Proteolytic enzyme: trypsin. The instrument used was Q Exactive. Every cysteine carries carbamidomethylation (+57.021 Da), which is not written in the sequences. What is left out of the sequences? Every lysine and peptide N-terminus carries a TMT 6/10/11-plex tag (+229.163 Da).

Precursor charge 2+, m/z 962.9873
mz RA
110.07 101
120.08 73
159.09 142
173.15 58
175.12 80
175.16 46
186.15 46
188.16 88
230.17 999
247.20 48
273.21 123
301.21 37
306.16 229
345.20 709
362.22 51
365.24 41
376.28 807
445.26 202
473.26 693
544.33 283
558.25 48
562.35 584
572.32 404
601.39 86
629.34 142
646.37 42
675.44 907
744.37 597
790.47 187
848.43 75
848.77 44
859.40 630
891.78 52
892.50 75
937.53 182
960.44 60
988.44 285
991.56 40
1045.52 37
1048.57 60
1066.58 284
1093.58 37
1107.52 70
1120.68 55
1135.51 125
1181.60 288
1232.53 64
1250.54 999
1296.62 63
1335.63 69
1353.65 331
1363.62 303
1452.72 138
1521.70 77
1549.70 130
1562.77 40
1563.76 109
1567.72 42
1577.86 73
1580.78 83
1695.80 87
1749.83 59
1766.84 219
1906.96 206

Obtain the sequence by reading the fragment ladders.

Precursor m/z 962.9873, charge 2+, neutral mass 1923.960 Da.

y ladder as read from the C-terminus, with water plus a proton (19.018) as the base:
y1 376.28: +357.26 = K(+229.16)
y2 562.35: +186.07 = W
y3 675.44: +113.09 = L/I
y4 790.47: +115.03 = D
y5 937.53: +147.06 = F
y6 1066.58: +129.05 = E
y7 1181.60: +115.02 = D
y8 1296.62: +115.02 = D
y9 1353.65: +57.03 = G
y10 1452.72: +99.07 = V
y11 1580.78: +128.06 = Q
Subtracting the last y ion from MH+: 344.19 = D with the terminal +229.16

b ions: N-terminus first, starting mass one proton (1.007):
b1 345.20: +344.19 = D with the terminal +229.16
b2 473.26: +128.06 = Q
b3 572.32: +99.06 = V
b4 629.34: +57.02 = G
b5 744.37: +115.03 = D
b6 859.40: +115.03 = D
b7 988.44: +129.04 = E
b8 1135.51: +147.07 = F
b9 1250.54: +115.03 = D
b10 1363.62: +113.08 = L/I
b11 1549.70: +186.08 = W
Taking water and the last b ion from MH+ leaves 357.26 = K(+229.16)

Matched to DQVGDDEFDLWK, 1923.962 Da calc. The ladders do not distinguish L from I.

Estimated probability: 99%
Assignments:
120.08  immonium F
159.09  immonium W
230.17  cleaved tag
345.20  b(1)
376.28  y(1)
445.26  a(2)
473.26  b(2)
544.33  a(3)
562.35  y(2)
572.32  b(3)
629.34  b(4)
675.44  y(3)
744.37  b(5)
790.47  y(4)
859.40  b(6)
937.53  y(5)
960.44  a(7)
988.44  b(7)
1048.57  y(6)-H2O
1066.58  y(6)
1107.52  a(8)
1135.51  b(8)
1181.60  y(7)
1232.53  b(9)-H2O
1250.54  b(9)
1296.62  y(8)
1335.63  y(9)-H2O
1353.65  y(9)
1363.62  b(10)
1452.72  y(10)
1521.70  a(11)
1549.70  b(11)
1562.77  y(11)-H2O
1563.76  y(11)-NH3
1580.78  y(11)